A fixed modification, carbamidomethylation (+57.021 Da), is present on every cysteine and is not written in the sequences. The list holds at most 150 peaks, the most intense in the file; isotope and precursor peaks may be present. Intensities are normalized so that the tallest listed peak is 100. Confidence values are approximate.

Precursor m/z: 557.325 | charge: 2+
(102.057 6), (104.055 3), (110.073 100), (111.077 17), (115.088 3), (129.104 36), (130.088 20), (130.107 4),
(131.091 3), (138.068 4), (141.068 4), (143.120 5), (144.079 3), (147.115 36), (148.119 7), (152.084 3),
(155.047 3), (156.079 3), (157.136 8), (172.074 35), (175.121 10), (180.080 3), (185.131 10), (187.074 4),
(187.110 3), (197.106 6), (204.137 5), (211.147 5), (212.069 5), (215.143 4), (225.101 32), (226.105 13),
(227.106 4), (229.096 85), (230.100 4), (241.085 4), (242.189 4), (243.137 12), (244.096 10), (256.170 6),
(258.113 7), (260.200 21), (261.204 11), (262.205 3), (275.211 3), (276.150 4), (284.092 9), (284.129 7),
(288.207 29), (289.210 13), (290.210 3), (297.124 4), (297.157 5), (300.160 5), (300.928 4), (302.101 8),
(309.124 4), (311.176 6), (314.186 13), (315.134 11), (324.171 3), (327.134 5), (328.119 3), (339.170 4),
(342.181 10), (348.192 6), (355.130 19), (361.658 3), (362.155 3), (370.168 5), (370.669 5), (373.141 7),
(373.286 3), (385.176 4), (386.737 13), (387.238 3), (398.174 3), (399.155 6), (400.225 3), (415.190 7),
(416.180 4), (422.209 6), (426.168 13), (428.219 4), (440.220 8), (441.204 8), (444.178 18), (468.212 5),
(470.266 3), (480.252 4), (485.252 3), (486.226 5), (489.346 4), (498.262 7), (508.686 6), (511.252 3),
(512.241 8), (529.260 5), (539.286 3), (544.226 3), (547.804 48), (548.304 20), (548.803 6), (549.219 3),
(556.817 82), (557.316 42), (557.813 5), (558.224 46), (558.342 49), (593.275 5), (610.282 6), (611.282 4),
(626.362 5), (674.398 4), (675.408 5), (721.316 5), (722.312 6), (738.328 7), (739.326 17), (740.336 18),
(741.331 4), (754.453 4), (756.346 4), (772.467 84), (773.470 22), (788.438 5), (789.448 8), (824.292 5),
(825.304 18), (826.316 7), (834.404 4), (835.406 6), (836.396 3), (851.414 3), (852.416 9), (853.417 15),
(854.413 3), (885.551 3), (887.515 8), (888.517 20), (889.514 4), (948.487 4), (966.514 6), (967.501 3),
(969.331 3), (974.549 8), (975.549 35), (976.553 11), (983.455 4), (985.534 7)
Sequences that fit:
- NGGIPADTLKK (95%)
Calculated mass: 1112.6190 Da; Bonds covered: 7 of 10; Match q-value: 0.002; Protein match: DNA topoisomerase 4 subunit B (parE, A0AAW8RG15); Protein positions: 149-159
Ion assignments:
ion	m/z
y1 +K	147.12
y2 +K	275.21
y4 +TL	489.35
y6 +AD	675.41
y7 +P	772.47
y7²⁺	386.74
y8 +I	885.55
b2 +NG	172.07
b3 +G	229.10
b4 +I	342.18
y1-H2O	129.10
y1-NH3	130.09
y7-H2O	754.45
b2-NH3	155.05
b3-NH3	212.07
b4-H2O	324.17
b5-NH3	422.21
a2	144.08
a4	314.19
int(PAD)	284.13
int(PADT)	385.18
int(PADTL)	498.26
int(PADTLK)	626.36
y1-H2O isotope	130.11
y1-NH3 isotope	131.09
y1 isotope	148.12
b3 isotope	230.10
y7²⁺ isotope	387.24
y7 isotope	773.47

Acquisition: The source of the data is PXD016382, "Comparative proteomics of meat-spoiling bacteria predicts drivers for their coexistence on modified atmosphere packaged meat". Sample details: material: bacterial cells; medium: meat simulation medium; time: exponential growth phase. Enzymatic digestion was performed using trypsin. Data were collected with HCD fragmentation on Q Exactive HF-X.